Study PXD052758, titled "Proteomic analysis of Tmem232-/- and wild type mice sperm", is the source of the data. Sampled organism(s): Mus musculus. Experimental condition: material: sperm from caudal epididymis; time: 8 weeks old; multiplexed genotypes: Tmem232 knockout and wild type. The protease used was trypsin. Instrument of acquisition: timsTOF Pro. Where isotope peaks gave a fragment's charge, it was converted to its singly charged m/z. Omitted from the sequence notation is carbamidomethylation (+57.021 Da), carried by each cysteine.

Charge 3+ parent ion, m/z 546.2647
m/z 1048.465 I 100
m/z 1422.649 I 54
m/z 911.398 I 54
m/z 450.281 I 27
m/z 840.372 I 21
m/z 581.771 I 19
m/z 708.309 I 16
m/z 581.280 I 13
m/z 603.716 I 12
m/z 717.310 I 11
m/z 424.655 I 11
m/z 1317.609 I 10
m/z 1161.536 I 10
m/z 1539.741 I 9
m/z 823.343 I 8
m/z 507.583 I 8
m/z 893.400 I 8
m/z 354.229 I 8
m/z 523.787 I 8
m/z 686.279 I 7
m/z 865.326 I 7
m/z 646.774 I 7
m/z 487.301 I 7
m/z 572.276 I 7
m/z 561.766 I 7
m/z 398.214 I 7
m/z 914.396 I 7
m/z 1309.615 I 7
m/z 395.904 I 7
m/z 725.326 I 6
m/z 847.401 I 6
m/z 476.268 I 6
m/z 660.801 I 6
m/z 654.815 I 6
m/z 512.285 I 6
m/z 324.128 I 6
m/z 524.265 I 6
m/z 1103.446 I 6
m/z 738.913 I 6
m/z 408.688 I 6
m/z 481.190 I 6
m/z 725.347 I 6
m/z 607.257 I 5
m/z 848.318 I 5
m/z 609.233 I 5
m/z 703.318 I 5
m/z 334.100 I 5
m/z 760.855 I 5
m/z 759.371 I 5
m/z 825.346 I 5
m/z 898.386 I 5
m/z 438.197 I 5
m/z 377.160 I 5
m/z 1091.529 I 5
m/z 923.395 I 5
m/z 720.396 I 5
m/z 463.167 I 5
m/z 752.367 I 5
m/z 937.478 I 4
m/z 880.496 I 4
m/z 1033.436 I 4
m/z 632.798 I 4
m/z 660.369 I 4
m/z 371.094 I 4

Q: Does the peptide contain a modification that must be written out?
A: None to report.

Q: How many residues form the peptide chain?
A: Residue count: 13.

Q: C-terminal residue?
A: Arginine, symbol R.

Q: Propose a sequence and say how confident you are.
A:
  TINFLHADCDKFR, 99%

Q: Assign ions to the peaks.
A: y3 = 450.281 | y5 = 725.347 | y6 = 840.372 | y7 = 911.398 | y8 = 1048.465 | y9 = 1161.536 | y9(2+) = 581.280 | y10(2+) = 654.815 | y11 = 1422.649 | y5-17 = 708.309 | y6-17 = 823.343 | y7-18 = 893.400 | y9-18(2+) = 572.276 | y11-17(2+) = 703.318 | y12-18(2+) = 759.371